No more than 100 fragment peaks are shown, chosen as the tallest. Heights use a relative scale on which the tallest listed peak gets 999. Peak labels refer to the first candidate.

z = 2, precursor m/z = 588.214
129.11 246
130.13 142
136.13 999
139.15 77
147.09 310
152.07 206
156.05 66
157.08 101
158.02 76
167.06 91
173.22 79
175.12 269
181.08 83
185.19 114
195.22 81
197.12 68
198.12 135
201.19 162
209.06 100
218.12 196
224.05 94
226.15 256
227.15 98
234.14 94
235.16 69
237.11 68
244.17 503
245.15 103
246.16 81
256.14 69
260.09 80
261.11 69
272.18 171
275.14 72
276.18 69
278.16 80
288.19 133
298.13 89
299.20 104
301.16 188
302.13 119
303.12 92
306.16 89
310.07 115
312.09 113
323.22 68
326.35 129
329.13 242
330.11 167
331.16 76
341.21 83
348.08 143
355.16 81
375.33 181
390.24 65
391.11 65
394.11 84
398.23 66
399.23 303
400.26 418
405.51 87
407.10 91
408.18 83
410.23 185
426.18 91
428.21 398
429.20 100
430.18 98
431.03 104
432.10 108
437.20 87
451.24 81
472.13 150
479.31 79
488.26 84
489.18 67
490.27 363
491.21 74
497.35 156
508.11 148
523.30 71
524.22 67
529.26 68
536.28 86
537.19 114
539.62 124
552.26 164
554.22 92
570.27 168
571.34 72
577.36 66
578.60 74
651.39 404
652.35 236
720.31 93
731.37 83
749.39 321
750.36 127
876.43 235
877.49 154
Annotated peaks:
147.09  y1
244.17  y2
331.16  y3
428.21  y4
298.13  y5^2
749.39  y7
375.33  y7^2
129.11  y1-H2O
226.15  y2-H2O
410.23  y4-H2O
497.35  y5-H3PO4
577.36  y5-H2O
554.22  y6-H3PO4
651.39  y7-H3PO4
390.24  y8-H3PO4^2
329.13  b3-H3PO4
426.18  b4-H3PO4
399.23  a3
429.20  y4 M+1
750.36  y7 M+1
Possible identities:
* MS[Phospho]QPGS[Phospho]PSPK | tentative, 50%
* MS[Phospho]QPGSPS[Phospho]PK | tentative, 45%
Too few site-determining ions to place the modification firmly.
Protein: Chromodomain-helicase-DNA-binding protein 4 (Chd4, Q6PDQ2); Taxon: Mus musculus

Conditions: Sample: Mus musculus. What were the spectra measured on? Orbitrap Fusion Lumos. Fragment m/z values are accurate only to about 0.5.